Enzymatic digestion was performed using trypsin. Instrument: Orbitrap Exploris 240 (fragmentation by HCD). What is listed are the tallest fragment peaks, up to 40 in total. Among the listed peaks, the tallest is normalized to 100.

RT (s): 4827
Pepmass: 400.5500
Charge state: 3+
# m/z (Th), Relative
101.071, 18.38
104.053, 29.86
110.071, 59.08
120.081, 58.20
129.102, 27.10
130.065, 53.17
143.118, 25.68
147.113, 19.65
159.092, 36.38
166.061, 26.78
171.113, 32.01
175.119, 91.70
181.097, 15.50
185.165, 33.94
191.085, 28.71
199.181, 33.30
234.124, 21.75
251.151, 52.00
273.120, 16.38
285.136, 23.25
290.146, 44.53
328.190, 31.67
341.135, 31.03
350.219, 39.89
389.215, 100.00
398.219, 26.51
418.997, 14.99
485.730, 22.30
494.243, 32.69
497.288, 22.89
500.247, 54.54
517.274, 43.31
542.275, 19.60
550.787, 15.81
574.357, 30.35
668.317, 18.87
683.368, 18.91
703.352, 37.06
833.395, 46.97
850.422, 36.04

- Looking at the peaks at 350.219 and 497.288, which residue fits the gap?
  That is a gap of 147.069, so it matches phenylalanine (F) (residue mass 147.068).

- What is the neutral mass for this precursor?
  1198.628 Da, obtained as 3 × (m/z − 1.00728).

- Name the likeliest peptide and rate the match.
  VIHFWQVDR
How sure: 99%

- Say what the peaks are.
  immonium Q: 101.071
immonium H: 110.071
immonium F: 120.081
immonium W: 159.092
y1: 175.119
a2: 185.165
int IH: 251.151
y2-NH3: 273.120
int HF: 285.136
y2: 290.146
b3: 350.219
y3: 389.215
int IHF: 398.219
y7-NH3(2+): 485.730
y7(2+): 494.243
b4: 497.288
y4-NH3: 500.247
y4: 517.274
y8-NH3(2+): 542.275
y8(2+): 550.787
b5: 683.368
y5: 703.352
y6-NH3: 833.395
y6: 850.422

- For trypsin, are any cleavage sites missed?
  No.